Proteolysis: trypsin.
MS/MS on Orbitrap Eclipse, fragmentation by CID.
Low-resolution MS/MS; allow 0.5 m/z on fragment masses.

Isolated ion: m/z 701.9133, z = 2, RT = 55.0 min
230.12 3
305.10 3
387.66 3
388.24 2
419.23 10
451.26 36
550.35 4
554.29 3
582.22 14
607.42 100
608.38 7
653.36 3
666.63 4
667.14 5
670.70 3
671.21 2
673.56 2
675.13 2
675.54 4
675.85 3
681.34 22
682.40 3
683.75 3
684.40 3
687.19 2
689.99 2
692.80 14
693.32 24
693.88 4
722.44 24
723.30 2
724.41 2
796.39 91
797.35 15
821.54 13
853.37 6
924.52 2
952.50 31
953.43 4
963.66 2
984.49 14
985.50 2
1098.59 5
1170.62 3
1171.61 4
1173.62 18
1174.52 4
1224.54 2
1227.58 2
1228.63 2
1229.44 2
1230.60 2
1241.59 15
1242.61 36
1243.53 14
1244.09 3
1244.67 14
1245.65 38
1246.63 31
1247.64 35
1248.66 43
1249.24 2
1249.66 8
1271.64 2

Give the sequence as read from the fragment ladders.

Precursor: m/z 701.9133; charge: 2+; neutral mass: 1401.812 Da.

y ladder, starting at 19.018 for water plus a proton, read from the C-terminus:
y1 451.26: +432.24 = K(+304.21)
y2 550.35: +99.09 = V
y3 607.42: +57.07 = G
y4 722.44: +115.02 = D
y5 821.54: +99.10 = V
y6 984.49: +162.95 = Y
Step from the last y ion to MH+: 418.33 = N with the terminal +304.21

b-ion series, N-terminus onward, starting at 1.007 (a proton):
b1 419.23: +418.22 = N with the terminal +304.21
b2 582.22: +162.99 = Y
b3 681.34: +99.12 = V
b4 796.39: +115.05 = D
b5 853.37: +56.98 = G
b6 952.50: +99.13 = V
Delta (MH+ - H2O - last b): 432.31 = K(+304.21)

matched_peptide = (tmtpro)-NYVDGVK(tmtpro); calculated_mass = 1401.811 Da.

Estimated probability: 0.99
Fragment annotation: 419.23 is b1; 451.26 is y1; 550.35 is y2; 554.29 is a2; 582.22 is b2; 607.42 is y3; 608.38 is y3 13C; 653.36 is a3; 681.34 is b3; 682.40 is b3 13C; 692.80 is p-H2O++; 722.44 is y4; 723.30 is y4 13C; 796.39 is b4; 797.35 is b4 13C; 821.54 is y5; 853.37 is b5; 924.52 is a6; 952.50 is b6; 953.43 is b6 13C; 984.49 is y6; 985.50 is y6 13C